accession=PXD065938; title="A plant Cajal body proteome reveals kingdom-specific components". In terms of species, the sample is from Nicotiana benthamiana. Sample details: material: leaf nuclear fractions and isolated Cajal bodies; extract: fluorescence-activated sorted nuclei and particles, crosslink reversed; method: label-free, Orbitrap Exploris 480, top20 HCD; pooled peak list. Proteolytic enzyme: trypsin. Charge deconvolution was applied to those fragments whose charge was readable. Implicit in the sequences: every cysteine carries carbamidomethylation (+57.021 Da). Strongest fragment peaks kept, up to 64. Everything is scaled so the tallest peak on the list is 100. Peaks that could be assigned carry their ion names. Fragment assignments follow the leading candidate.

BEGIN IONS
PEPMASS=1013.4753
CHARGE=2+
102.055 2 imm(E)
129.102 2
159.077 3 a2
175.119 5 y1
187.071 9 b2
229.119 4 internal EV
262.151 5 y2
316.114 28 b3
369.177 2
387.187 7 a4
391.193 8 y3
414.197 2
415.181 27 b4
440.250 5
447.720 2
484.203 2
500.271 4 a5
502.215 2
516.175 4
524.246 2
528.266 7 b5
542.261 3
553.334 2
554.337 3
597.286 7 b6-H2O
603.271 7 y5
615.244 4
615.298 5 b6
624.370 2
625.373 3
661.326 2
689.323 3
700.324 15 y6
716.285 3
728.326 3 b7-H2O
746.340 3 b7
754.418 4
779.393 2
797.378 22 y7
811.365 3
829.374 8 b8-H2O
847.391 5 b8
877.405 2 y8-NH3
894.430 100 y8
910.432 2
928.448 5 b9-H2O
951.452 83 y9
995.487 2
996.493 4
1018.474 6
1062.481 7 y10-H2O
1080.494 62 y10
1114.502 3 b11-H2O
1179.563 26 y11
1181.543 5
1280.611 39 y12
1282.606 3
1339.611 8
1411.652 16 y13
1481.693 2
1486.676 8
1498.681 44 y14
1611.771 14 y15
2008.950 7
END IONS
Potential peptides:
  GEEVISMTVEGPPPPDESR [0.99]
Elemental formula: C85H136N22O33S
Calculated monoisotopic mass: 2024.9361 Da
Matched intensity: 85%
Neutral mass: 2024.936 Da